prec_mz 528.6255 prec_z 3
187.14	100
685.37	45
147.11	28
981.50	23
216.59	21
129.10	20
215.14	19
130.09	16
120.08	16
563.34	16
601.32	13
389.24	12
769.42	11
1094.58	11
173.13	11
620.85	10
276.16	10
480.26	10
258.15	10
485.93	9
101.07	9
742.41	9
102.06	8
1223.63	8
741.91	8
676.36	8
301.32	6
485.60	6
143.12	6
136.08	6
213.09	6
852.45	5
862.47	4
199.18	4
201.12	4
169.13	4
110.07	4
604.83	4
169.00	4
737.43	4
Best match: TLEDGVRLVPDLEK - 99%
PTMs: none; Formula: C69H118N18O24; Share of listed intensity explained: 64%; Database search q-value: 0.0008; Protein: Rho guanine nucleotide exchange factor TIAM1 (Tiam1, Q60610); Position in protein: 1101-1114; Organism: Mus musculus; Neutral mass: 1582.855 Da
Assignments: 187.14 a2+, 685.37 y12++, 147.11 y1+, 129.10 y1-H2O+, 215.14 b2+, 130.09 y1-NH3+, 563.34 y10++, 601.32 y5+, 389.24 y3+, 620.85 y11++, 276.16 y2+, 258.15 y2-H2O+, 742.41 y13++ isotope, 102.06 immonium E, 741.91 y13++, 676.36 y12-H2O++, 213.09 int. PD

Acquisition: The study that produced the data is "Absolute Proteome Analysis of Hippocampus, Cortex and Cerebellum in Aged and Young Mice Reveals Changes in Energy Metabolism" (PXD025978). The sample originates from Mus musculus. The sample: strain: C57BL/10J; extract: SDS lysate, MED FASP LysC and trypsin digest. Enzymatic digestion was performed using trypsin. Mass spectrometer: Q Exactive HF. Fragmentation method: HCD.